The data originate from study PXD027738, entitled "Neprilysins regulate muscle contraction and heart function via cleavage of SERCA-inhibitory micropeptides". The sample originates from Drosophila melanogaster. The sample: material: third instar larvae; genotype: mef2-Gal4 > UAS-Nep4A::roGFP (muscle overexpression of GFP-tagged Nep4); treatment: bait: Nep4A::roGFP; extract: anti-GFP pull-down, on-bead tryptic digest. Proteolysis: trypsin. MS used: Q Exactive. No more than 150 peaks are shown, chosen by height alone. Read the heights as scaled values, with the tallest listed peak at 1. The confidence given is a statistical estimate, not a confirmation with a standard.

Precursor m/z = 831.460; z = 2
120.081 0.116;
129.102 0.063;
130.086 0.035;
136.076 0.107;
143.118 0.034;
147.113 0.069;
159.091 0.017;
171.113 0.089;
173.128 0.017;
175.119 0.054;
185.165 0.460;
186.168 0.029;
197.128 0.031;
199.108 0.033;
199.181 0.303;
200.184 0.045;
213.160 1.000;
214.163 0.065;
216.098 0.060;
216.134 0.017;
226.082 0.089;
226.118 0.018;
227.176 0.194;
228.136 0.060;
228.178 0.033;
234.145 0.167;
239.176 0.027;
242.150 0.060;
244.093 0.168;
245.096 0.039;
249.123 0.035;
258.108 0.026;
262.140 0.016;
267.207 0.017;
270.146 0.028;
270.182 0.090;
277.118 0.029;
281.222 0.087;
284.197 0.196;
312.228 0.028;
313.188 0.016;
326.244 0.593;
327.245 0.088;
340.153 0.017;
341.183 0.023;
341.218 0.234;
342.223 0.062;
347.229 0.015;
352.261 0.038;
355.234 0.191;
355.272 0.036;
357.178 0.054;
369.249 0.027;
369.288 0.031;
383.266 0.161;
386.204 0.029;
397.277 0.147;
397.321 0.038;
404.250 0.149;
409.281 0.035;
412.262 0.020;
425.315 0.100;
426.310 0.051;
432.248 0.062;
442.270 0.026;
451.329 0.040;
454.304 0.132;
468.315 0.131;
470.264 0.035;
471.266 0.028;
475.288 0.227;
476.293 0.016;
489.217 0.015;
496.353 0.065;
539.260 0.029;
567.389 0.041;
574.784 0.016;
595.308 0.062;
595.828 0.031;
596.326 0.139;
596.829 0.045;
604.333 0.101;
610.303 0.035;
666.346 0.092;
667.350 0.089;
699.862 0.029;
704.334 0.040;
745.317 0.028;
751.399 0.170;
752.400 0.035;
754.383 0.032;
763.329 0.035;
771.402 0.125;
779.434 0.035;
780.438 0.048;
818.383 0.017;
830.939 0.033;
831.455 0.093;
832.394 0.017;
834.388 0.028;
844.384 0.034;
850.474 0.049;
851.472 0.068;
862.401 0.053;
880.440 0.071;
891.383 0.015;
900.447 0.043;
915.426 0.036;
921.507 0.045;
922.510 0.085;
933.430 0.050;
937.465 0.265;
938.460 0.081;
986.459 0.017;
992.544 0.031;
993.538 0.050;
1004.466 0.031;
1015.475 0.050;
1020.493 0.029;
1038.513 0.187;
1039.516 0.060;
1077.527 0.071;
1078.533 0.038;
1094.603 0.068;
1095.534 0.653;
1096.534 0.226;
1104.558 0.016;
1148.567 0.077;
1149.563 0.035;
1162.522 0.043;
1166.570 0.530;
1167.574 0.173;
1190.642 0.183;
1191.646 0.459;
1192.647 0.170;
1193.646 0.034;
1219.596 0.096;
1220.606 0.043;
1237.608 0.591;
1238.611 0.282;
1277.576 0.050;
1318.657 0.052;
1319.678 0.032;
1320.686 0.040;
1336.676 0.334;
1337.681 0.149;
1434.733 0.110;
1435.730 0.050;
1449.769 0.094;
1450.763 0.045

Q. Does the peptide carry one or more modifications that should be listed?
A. None to report.

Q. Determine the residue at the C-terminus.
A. K = lysine.

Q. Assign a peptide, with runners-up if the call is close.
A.
1. VLIVAAGTGEFEAGISK | 0.99

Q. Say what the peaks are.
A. 120.081 is immonium F, 129.102 is y_1-H2O, 130.086 is y_1-NH3, 143.118 is internal-VA-CO, 147.113 is y_1, 171.113 is internal-VA, 185.165 is a_2, 186.168 is a_2 13C, 199.181 is internal-LI-CO, 200.184 is internal-LI-CO 13C, 213.160 is b_2, 214.163 is b_2 13C, 216.098 is internal-GTG, 216.134 is y_2-H2O, 227.176 is internal-LI, 228.178 is internal-LI 13C, 234.145 is y_2, 242.150 is internal-VAA, 249.123 is internal-EF-CO, 258.108 is internal-EAG, 277.118 is internal-EF, 284.197 is internal-IVA, 326.244 is b_3, 327.245 is b_3 13C, 347.229 is y_3, 355.234 is internal-IVAA, 397.321 is a_4, 404.250 is y_4, 425.315 is b_4, 475.288 is y_5, 476.293 is y_5 13C, 496.353 is b_5, 539.260 is y_11-H2O^2, 567.389 is b_6, 574.784 is y_12-H2O^2, 604.333 is y_6, 610.303 is y_13-H2O^2, 751.399 is y_7, 752.400 is y_7 13C, 831.455 is precursor^2, 880.440 is y_8, 937.465 is y_9, 1020.493 is y_10-H2O, 1038.513 is y_10, 1039.516 is y_10 13C, 1077.527 is y_11-H2O, 1078.533 is y_11-H2O 13C, 1095.534 is y_11, 1096.534 is y_11 13C, 1148.567 is y_12-H2O, 1149.563 is y_12-H2O 13C, 1166.570 is y_12, 1167.574 is y_12 13C, 1219.596 is y_13-H2O, 1220.606 is y_13-H2O 13C, 1237.608 is y_13, 1238.611 is y_13 13C, 1318.657 is y_14-H2O, 1336.676 is y_14, 1337.681 is y_14 13C, 1449.769 is y_15, 1450.763 is y_15 13C

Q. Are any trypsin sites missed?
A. None present.

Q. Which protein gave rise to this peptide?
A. Elongation factor 1-alpha 1 (eEF1alpha1, P08736), residues 113 to 129; the same sequence is also encoded elsewhere (other genes: 1).